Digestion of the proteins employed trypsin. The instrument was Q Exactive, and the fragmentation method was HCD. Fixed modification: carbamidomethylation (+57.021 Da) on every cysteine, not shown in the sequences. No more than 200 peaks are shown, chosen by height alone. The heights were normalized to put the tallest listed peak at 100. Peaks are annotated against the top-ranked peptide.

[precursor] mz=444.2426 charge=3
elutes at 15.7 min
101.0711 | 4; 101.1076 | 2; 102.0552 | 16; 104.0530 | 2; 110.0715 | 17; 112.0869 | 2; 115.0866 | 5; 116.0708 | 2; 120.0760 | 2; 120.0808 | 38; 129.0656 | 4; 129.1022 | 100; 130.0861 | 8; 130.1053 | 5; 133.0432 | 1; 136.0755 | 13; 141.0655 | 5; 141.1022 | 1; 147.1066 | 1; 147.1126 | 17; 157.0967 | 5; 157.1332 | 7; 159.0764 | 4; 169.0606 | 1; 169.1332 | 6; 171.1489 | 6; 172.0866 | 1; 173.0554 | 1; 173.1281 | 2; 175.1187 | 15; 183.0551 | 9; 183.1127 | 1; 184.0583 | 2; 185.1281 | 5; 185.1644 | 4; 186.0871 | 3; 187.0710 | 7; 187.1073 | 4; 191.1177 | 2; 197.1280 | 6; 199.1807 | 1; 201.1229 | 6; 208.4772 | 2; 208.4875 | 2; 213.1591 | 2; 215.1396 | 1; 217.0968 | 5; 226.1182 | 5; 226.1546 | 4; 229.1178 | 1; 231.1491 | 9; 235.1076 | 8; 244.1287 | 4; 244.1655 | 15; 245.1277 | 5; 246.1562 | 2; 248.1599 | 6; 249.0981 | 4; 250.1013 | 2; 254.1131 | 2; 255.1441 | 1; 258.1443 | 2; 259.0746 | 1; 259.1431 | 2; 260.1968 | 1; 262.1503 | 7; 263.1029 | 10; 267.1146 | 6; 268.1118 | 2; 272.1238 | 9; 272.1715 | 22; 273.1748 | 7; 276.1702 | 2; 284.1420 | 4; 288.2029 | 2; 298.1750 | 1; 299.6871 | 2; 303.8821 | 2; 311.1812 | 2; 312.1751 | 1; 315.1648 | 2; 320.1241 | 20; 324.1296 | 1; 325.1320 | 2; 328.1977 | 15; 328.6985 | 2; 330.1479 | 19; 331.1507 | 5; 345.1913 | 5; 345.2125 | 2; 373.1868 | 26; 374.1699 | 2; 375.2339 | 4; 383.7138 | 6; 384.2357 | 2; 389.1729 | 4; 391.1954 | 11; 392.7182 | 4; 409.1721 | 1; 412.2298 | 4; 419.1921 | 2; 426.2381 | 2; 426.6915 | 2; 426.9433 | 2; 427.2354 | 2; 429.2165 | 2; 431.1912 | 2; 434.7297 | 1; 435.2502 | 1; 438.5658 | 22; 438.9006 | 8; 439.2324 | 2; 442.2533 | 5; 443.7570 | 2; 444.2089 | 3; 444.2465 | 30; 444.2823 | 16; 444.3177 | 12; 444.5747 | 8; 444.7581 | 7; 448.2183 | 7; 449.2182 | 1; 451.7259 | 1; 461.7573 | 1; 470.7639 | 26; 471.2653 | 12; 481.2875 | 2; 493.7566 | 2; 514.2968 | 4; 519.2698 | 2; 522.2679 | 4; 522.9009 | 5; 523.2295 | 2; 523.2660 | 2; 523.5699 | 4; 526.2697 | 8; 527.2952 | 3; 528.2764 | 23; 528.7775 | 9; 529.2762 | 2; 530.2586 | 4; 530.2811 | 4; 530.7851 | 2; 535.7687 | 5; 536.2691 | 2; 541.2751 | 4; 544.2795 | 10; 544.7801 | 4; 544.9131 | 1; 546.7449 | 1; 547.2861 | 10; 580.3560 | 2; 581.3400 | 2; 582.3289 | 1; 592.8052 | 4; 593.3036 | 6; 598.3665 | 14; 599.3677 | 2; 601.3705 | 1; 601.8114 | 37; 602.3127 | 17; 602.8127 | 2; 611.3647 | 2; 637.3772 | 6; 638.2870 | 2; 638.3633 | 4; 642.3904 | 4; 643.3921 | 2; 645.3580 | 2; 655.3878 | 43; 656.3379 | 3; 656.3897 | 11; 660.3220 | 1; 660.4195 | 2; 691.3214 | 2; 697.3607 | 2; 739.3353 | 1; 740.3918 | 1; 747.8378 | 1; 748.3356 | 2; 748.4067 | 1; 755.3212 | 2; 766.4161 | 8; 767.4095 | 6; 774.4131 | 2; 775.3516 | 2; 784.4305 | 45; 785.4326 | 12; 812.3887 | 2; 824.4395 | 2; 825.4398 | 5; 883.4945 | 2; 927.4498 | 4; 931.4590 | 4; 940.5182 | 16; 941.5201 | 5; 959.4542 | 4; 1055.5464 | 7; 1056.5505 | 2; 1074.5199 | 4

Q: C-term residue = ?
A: It is lysine (K).

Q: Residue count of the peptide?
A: Peptide length = 12 residues.

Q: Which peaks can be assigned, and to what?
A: y1 at 147.1126 | y2 at 244.1655 | y3 at 345.2125 | y5 at 598.3665 | y5²⁺ at 299.6871 | y6 at 655.3878 | y6²⁺ at 328.1977 | y7 at 784.4305 | y7²⁺ at 392.7182 | y8 at 883.4945 | y8²⁺ at 442.2533 | y9 at 940.5182 | y9²⁺ at 470.7639 | y10 at 1055.5464 | y10²⁺ at 528.2764 | y11²⁺ at 601.8114 | b2 at 276.1702 | b3 at 391.1954 | b4 at 448.2183 | b5 at 547.2861 | b9²⁺ at 493.7566 | b10²⁺ at 544.2795 | b11²⁺ at 592.8052 | y1-H2O at 129.1022 | y1-NH3 at 130.0861 | y2-H2O at 226.1546 | y5-H2O at 580.3560 | y5-NH3 at 581.3400 | y6-H2O at 637.3772 | y6-NH3 at 638.3633 | y7-H2O at 766.4161 | y7-NH3 at 767.4095 | y7-H2O²⁺ at 383.7138 | y9-H2O²⁺ at 461.7573 | y10-H2O²⁺ at 519.2698 | y11-NH3²⁺ at 593.3036 | b2-NH3 at 259.1431 | b3-H2O at 373.1868 | b3-NH3 at 374.1699 | b4-NH3 at 431.1912 | b5-NH3 at 530.2586 | b8-H2O at 812.3887 | b10-NH3²⁺ at 535.7687 | a1 at 101.1076 | parent-NH3³⁺ at 438.5658 | internal GV at 157.0967 | internal EG-CO at 159.0764 | internal EG-H2O at 169.0606 | internal DG at 173.0554 | internal EG at 187.0710 | internal VE-CO at 201.1229 | internal VE at 229.1178 | internal FD-CO at 235.1076 | internal FD at 263.1029 | internal DGV at 272.1238 | internal GPR at 311.1812 | internal FDG at 320.1241 | internal GPRT at 412.2298 | internal FDGV at 419.1921 | imm(E) at 102.0552 | imm(R-NH3) at 112.0869 | imm(F) at 120.0808 | y1-H2O+i at 130.1053 | y6²⁺+i at 328.6985 | parent-NH3³⁺+i at 438.9006 | parent-NH3³⁺+2i at 439.2324 | b4+i at 449.2182 | y9²⁺+i at 471.2653 | y10²⁺+i at 528.7775 | y10²⁺+2i at 529.2762 | b10-NH3²⁺+i at 536.2691 | b10²⁺+i at 544.7801 | y5+i at 599.3677 | y11²⁺+i at 602.3127 | y11²⁺+2i at 602.8127 | y6+i at 656.3897 | y7+i at 785.4326 | y9+i at 941.5201 | y10+i at 1056.5505

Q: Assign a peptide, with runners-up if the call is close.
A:
1. KFDGVEGPRTPK 0.99

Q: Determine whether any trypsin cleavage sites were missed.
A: After K1 and R9; 2 in total.

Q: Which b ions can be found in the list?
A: b2, b3, b4, b5, b9, b10 and b11.

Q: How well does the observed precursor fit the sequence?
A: The deviation from the calculated m/z of 444.2420 is +1.4 ppm.